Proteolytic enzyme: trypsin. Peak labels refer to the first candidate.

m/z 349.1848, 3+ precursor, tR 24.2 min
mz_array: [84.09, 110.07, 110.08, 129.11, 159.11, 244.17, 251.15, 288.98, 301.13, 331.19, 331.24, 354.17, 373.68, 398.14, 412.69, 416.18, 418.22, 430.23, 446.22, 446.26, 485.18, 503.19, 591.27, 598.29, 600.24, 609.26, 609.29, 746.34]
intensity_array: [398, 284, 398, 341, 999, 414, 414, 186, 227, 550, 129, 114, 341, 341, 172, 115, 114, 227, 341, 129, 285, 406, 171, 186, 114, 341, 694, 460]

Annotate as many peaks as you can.
y2 +PK = 244.17; y3 +S = 331.19; y4 +D = 446.22; y5 +Y = 609.29; y6 +H = 746.34; y6^2 = 373.68; y5-H2O = 591.27; a2 = 159.11; internal HY = 301.13; internal HYDS = 503.19; H immonium = 110.07

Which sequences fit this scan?
SVLHYDSPK (99%)

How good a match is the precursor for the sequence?
From the calculated m/z, 349.1819, an error of +8.2 ppm follows.

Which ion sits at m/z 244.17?
m/z 244.17 is assigned as y2, that is, the last 2 residues (PK), charge 1+.

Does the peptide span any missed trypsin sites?
Count: 0.

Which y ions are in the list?
y2, y3, y4, y5 and y6.